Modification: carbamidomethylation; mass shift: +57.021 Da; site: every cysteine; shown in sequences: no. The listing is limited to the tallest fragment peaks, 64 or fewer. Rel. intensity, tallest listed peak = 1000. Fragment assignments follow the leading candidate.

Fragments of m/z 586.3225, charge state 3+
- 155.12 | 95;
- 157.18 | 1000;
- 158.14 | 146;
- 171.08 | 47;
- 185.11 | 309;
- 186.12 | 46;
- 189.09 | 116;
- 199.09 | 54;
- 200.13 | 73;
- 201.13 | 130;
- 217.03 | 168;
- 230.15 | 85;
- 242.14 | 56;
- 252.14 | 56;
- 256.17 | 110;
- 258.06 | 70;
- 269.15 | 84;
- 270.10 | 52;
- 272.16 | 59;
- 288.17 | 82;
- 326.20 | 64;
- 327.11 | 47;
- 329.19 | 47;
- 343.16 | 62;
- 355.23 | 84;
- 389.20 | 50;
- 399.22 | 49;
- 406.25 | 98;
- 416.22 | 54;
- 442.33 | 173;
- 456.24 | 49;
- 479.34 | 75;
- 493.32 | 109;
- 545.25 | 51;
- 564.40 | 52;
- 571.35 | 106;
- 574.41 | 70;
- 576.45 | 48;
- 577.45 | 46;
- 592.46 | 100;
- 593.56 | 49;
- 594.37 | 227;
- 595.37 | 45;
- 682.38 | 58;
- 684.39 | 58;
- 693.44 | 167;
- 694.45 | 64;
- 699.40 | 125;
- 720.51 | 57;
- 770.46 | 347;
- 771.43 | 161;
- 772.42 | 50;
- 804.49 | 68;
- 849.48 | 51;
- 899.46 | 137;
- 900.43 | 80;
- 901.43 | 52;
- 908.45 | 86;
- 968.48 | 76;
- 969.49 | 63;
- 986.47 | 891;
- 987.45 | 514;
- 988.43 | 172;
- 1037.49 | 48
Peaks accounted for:
155.12,y1
269.15,y2
406.25,y3
479.34,b4
493.32,y4
564.40,a5
592.46,b5
593.56,b5 13C
594.37,y5
595.37,y5 13C
693.44,y6
694.45,y6 13C
720.51,b6
804.49,y7-17
849.48,b7
908.45,y8
1037.49,y9
Call: K[Label:13C(6)15N(2)]LTQIQESQVTSHNK[Label:13C(6)15N(2)]
Certainty: 99%
Could also be: nothing close
Theoretical neutral mass: 1755.9450 Da; Explained intensity: 19%; Protein's organism: Homo sapiens; Observed mass: 1755.946 Da; Order not fixed by the main ion series: K1-Q4, S8-Q9

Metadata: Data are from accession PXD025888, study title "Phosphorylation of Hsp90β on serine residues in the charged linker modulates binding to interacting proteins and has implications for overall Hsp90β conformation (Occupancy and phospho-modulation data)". This one is from Homo sapiens. Instrument: Orbitrap Fusion. Fragment masses are of low resolution, good to about 0.5 m/z.